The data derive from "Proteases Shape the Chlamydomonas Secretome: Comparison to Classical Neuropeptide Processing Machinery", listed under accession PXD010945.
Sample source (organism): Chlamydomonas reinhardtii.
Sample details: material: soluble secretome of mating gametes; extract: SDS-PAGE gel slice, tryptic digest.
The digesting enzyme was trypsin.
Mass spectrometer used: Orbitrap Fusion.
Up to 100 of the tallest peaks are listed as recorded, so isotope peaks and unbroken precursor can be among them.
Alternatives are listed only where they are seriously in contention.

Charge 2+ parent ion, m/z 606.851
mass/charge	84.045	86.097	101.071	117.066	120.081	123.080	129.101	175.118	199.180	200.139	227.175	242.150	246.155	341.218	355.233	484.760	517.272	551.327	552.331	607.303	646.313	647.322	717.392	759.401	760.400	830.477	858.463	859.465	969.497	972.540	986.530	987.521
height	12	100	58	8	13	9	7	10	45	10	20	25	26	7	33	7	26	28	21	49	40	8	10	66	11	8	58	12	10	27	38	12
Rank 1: LLQVLEAAEAR, probability 0.99
PTMs: none; Molecular formula: C53H93N15O17; Theoretical neutral mass: 1211.6874 Da; Intensity explained: 75%; Bond coverage: 7 of 10; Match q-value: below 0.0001; Protein match: Uncharacterized protein (CHLRE_08g360050v5, A0A2K3DGE0); Residues whose order the peaks leave open: A7-E9
Annotated peaks: 175.118 = y1, 246.155 = y2, 517.272 = y5, 646.313 = y6, 759.401 = y7, 858.463 = y8, 986.530 = y9, 227.175 = b2, 355.233 = b3, 969.497 = y9-NH3, 484.760 = y9-H2O^2, 199.180 = a2, 242.150 = int. LQ, 341.218 = int. LQV, 84.045 = imm(E-H2O), 86.097 = imm(L/I), 101.071 = imm(Q), 647.322 = y6+i, 760.400 = y7+i, 859.465 = y8+i